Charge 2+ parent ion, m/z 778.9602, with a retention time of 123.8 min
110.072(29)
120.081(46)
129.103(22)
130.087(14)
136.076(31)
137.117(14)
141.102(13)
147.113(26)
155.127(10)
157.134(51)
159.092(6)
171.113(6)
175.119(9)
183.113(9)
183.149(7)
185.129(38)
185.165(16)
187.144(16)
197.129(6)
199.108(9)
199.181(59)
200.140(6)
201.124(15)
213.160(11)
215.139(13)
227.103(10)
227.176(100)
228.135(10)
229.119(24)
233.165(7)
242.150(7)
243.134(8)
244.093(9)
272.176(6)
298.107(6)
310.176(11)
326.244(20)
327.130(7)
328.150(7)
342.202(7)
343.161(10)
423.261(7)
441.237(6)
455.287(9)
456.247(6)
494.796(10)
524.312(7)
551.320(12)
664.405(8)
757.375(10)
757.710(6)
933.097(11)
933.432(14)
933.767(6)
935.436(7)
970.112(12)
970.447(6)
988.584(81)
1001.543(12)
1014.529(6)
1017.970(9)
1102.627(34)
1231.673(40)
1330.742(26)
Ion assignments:
y1+ +K	147.11
y2+ +Y	310.18
y3+ +L	423.26
y4+ +Q	551.32
y5+ +L	664.41
y8+ +PNL	988.58
y8++	494.80
y9+ +N	1102.63
y10+ +E	1231.67
y11+ +V	1330.74
b2+ +IL	227.18
b3+ +V	326.24
b4+ +E	455.29
y1-H2O+	129.10
y1-NH3+	130.09
a2+	199.18
internal LV-CO	185.17
internal NL-CO	200.14
internal VE-CO	201.12
internal LV	213.16
internal NL	228.14
internal VE	229.12
internal LQ	242.15
internal EN	244.09
internal LVE	342.20
internal VEN	343.16
internal LVEN	456.25
Y immonium	136.08
Ranked matches: {"ILVENPNLLQLYK": "99%"}
PTMs: none
Intensity explained: 59%
Backbone bonds with an ion: 9 of 12
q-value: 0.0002
Source protein: General transcription factor IIH subunit 1 (Tfb1, Q960E8)
Precursor neutral mass: 1555.906 Da
Order not shown by the fragments: P6-L8

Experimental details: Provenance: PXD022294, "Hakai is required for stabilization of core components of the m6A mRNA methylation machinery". The sample comes from Drosophila melanogaster. Experimental condition: strain: S2R+; material: cells; silac mix: Hakai knockdown (heavy) vs lacZ control knockdown (light), forward. The protease here was trypsin. MS2 spectra: HCD, acquired on Q Exactive Plus.